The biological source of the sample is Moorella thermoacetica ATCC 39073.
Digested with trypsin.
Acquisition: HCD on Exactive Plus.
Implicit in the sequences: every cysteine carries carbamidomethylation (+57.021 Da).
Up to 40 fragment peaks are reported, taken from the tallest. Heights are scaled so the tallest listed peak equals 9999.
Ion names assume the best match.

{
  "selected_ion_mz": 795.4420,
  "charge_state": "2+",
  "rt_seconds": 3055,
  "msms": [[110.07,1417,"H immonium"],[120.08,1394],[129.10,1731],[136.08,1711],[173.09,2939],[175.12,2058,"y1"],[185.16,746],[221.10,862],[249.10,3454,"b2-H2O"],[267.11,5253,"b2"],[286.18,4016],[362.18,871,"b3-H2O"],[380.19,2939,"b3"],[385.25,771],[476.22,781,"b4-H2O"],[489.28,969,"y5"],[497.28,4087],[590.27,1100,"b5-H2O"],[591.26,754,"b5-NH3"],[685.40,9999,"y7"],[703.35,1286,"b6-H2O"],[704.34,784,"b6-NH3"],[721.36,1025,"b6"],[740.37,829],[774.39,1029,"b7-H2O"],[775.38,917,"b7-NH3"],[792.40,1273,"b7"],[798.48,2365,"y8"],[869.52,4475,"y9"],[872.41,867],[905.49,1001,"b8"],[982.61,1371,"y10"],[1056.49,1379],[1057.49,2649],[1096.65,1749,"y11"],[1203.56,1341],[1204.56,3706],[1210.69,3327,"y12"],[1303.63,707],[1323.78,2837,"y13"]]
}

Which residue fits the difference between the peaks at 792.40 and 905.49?
The gap is 113.09, which matches leucine or isoleucine (L/I), residue mass 113.08.

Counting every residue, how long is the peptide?
It contains 15 residues.

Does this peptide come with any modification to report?
No, there is none to report.

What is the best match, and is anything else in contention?
EHLNNLAIPVGSLGR 99%
Looks chimeric with: TALVFGQMNEPPGAR/2 at m/z 794.40, with 173.09 b2, 286.18 b3, 385.25 b4, 497.28 y5, 740.37 y7, 1056.49 y10, 1203.56 y11